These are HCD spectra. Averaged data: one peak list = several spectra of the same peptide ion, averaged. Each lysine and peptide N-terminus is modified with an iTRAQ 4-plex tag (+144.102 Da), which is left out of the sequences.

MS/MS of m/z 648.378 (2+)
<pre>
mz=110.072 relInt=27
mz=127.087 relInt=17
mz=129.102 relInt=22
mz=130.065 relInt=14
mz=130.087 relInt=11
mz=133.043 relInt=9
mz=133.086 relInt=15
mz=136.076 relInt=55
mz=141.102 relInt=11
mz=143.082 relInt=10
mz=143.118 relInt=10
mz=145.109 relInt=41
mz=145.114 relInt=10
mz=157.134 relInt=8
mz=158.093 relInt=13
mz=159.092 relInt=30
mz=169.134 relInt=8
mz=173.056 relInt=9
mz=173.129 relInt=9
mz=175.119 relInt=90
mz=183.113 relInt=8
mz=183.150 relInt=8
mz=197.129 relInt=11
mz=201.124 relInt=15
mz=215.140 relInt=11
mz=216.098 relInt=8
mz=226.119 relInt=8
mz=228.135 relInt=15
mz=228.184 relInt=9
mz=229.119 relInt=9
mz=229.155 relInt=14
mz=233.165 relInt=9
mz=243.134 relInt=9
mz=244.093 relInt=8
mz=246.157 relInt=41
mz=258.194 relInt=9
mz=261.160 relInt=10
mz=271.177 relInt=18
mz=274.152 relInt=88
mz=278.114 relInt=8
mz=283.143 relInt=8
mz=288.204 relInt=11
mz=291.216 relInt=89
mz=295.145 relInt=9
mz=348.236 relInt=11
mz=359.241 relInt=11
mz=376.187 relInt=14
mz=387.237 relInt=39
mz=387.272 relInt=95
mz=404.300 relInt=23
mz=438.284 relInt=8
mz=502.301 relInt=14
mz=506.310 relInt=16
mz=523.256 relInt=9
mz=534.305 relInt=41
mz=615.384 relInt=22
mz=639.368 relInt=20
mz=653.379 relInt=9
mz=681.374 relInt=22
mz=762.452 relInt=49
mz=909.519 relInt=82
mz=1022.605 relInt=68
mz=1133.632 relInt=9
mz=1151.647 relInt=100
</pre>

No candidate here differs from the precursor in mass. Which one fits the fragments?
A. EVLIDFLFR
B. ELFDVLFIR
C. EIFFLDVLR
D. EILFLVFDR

C fits best. The counts of b and y ions that match are 3 for A, 8 for B, 11 for C and 5 for D.

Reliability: 0.99
Ion assignments: 387.27 -> y3; 175.12 -> y1; 274.15 -> b1; 1022.61 -> y8; 762.45 -> y6; 246.16 -> a1; 145.11 -> cleaved tag; 534.31 -> b3; 387.24 -> b2; 681.37 -> b4; 615.38 -> y5; 639.37 -> parent-H2O 2+; 271.18 -> y2-NH3; 506.31 -> a3; 201.12 -> internal-LD-CO; 502.30 -> y4; 376.19 -> internal-FLD; 158.09 -> y1-NH3; 288.20 -> y2; 359.24 -> a2; 261.16 -> internal-IF; 233.17 -> internal-IF-CO; 523.26 -> internal-FFLD; 295.15 -> internal-FF; 653.38 -> a4; 229.12 -> internal-LD